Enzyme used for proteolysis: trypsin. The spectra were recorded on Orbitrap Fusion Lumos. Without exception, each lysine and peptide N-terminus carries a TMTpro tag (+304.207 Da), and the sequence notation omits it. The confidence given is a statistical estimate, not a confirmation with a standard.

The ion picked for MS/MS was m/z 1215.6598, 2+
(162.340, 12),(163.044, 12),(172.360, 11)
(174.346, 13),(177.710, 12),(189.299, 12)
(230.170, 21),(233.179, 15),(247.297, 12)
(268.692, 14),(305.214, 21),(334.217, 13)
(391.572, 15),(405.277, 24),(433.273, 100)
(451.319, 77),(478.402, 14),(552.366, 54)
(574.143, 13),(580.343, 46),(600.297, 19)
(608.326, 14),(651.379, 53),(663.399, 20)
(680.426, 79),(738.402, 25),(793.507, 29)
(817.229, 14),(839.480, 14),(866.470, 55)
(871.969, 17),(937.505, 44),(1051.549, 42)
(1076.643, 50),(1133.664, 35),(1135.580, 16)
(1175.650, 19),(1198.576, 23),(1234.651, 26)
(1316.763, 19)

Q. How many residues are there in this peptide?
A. Residues: 16.

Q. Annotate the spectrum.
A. 433.273 [b1], 680.426 [y3], 451.319 [y1], 866.470 [b5], 552.366 [y2], 651.379 [b3], 1076.643 [y6], 580.343 [b2], 937.505 [b6], 1051.549 [b7], 1133.664 [y7], 793.507 [y4], 738.402 [b4], 405.277 [a1], 1198.576 [b8], 305.214 [intact tag], 663.399 [y3-NH3]

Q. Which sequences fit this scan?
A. QFASQANM(ox)VGPWIQTK
Match confidence: near certain
Lower-ranked matches: none found

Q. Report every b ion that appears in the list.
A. b1, b2, b3, b4, b5, b6, b7 and b8.

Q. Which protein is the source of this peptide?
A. Alpha-actinin-4 (Actn4, P57780), residues 654 to 669.